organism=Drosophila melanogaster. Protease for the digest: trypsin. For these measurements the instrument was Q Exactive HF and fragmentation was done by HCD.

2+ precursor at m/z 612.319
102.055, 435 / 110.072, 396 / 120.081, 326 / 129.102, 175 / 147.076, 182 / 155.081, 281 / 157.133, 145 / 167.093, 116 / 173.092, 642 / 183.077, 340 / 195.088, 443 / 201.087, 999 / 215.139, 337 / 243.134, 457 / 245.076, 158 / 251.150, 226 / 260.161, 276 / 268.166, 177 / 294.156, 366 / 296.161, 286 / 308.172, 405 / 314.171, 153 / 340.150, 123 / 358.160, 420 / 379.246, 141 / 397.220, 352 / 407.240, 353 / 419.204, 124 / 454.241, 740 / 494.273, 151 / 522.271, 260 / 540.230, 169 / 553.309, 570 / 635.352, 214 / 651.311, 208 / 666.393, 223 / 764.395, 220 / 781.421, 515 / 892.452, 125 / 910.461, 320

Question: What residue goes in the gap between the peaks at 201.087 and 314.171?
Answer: The step is 113.084; leucine or isoleucine (L/I) has residue mass 113.084 and matches it.

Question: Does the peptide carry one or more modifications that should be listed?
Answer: No, none.

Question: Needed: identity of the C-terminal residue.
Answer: Glutamine, i.e. Q.

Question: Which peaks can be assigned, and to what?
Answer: 147.076: y1 +Q; 260.161: y2 +L; 397.220: y3 +H; 454.241: y4 +G; 553.309: y5 +V; 666.393: y6 +I; 781.421: y7 +D; 910.461: y8 +E; 201.087: b2 +EA; 314.171: b3 +L; 243.134: y2-NH3; 764.395: y7-NH3; 892.452: y8-H2O; 183.077: b2-H2O; 296.161: b3-H2O; 540.230: b5-H2O; 102.055: a1; 173.092: a2; 167.093: int. GH-CO; 195.088: int. GH; 245.076: int. ED; 251.150: int. HL; 294.156: int. VGH; 308.172: int. GHL; 340.150: int. LED-H2O; 358.160: int. LED; 407.240: int. IVGH; 110.072: imm(H)

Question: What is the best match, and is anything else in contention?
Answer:
1. EALEDIVGHLQ | 0.99